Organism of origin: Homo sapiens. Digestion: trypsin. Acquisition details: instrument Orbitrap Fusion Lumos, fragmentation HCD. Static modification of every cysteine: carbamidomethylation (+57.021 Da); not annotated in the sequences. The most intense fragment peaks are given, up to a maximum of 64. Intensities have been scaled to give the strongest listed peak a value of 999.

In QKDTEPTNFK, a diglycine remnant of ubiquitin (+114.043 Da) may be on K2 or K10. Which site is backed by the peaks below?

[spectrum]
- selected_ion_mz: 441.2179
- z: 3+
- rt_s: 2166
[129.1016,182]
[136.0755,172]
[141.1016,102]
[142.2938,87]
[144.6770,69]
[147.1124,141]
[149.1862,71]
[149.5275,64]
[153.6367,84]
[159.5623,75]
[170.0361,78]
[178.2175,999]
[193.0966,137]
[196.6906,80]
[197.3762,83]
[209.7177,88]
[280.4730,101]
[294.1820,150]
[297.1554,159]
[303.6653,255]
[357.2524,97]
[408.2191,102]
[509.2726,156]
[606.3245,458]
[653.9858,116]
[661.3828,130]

The site of modification is K2; the peptide is QK[+114.0429]DTEPTNFK. ion(s): y5^2 at 303.6653, y4 at 509.2726 and y5 at 606.3245 | fits: K2 | does not fit: K10.

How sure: 0.99
Peak annotations:
y5	606.3245
y5^2	303.6653
y1-H2O	129.1016
y4	509.2726
y2	294.1820
y1	147.1124
y3	408.2191